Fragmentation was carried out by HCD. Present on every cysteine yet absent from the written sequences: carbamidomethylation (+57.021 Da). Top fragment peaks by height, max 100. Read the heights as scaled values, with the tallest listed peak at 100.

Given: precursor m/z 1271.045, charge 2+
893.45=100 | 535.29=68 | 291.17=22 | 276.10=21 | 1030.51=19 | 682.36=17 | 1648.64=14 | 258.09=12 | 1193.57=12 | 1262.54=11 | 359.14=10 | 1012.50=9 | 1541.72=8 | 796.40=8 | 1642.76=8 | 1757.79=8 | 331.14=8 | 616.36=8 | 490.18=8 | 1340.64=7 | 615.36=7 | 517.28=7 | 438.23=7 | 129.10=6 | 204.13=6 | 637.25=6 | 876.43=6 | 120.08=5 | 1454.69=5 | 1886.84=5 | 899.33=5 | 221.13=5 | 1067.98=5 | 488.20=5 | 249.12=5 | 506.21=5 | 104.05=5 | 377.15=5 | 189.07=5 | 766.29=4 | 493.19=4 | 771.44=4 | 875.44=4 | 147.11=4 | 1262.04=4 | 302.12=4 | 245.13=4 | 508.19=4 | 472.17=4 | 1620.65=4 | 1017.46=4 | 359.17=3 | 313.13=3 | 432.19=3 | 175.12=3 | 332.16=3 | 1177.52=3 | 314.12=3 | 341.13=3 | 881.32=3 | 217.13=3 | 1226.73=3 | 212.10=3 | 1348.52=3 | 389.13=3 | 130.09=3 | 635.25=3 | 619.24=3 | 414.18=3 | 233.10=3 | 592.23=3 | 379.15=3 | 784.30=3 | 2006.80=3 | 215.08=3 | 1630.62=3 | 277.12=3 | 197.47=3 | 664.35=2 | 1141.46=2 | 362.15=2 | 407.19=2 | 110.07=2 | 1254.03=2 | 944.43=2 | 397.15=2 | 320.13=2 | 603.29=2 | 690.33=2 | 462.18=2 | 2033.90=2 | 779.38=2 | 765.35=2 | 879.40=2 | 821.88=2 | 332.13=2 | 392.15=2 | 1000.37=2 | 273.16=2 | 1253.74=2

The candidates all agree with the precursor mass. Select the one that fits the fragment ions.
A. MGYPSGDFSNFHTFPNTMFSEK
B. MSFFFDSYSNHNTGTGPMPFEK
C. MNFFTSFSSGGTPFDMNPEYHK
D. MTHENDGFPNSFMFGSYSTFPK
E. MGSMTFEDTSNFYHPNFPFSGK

MGSMTFEDTSNFYHPNFPFSGK (E). Totals of matched b and y ions: 2 for A, 1 for B, 1 for C, 2 for D and 30 for E.

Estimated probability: 0.99
Identified fragments:
104.05: imm. M
110.07: imm. H
120.08: imm. F
129.10: y1-H2O
130.09: y1-NH3
147.11: y1
189.07: b2
204.13: y2
212.10: int PN
215.08: int MT-H2O
217.13: int FP-CO
221.13: int TF-CO
233.10: int MT
245.13: int FP
249.12: int TF
258.09: b3-H2O
273.16: y3-H2O
276.10: b3
277.12: int FE
291.17: y3
302.12: int SMT-H2O
320.13: int SMT
332.16: int PFS
359.17: int PNF
377.15: int GSMT
389.13: b4-H2O
392.15: int FED
438.23: y4
490.18: b5-H2O
493.19: int TFED
508.19: b5
517.28: y5-H2O
535.29: y5
603.29: int PNFPF
637.25: b6-H2O
664.35: y6-H2O
682.36: y6
766.29: b7-H2O
779.38: y7-NH3
784.30: b7
796.40: y7
821.88: y14 2+
875.44: y8-H2O
876.43: y8-NH3
879.40: y15 2+
881.32: b8-H2O
893.45: y8
899.33: b8
1000.37: b9
1012.50: y9-H2O
1017.46: y17 2+
1030.51: y9
1067.98: y18 2+
1193.57: y10
1262.04: parent-H2O 2+
1262.54: parent-NH3 2+
1340.64: y11
1348.52: b12
1454.69: y12
1541.72: y13
1620.65: a14
1630.62: b14-H2O
1642.76: y14
1648.64: b14
1757.79: y15
1886.84: y16
2006.80: b17
2033.90: y17